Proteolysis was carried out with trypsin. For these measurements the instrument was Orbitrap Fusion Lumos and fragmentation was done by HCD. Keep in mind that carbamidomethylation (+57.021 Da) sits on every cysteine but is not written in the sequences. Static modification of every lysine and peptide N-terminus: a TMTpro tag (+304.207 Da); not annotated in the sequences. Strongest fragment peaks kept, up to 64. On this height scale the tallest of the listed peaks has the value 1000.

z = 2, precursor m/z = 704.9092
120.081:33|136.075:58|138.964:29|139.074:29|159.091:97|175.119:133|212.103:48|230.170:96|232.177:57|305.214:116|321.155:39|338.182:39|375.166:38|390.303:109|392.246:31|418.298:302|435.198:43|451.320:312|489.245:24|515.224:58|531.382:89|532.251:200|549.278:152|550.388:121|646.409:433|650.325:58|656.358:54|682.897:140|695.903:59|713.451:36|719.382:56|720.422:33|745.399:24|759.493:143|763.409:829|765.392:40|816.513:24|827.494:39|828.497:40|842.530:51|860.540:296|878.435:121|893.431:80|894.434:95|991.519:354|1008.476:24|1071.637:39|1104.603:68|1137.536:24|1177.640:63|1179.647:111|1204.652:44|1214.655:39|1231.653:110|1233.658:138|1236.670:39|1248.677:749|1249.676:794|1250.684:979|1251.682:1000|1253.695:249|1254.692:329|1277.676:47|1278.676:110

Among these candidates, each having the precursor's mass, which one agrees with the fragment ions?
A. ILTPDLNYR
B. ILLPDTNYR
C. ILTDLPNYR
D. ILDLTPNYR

D
A count of matched b and y ions gives 7 for A, 7 for B, 9 for C and 13 for D.

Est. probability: 0.99
Annotation: 175.119: y1, 338.182: y2, 549.278: y4, 650.325: y5, 763.409: y6, 878.435: y7, 991.519: y8, 418.298: b1, 531.382: b2, 646.409: b3, 759.493: b4, 860.540: b5, 1071.637: b7, 321.155: y2-17, 435.198: y3-17, 532.251: y4-17, 745.399: y6-18, 842.530: b5-18, 390.303: a1, 695.903: p-18(2+), 375.166: internal PNY, 136.075: imm. Y, 305.214: whole tag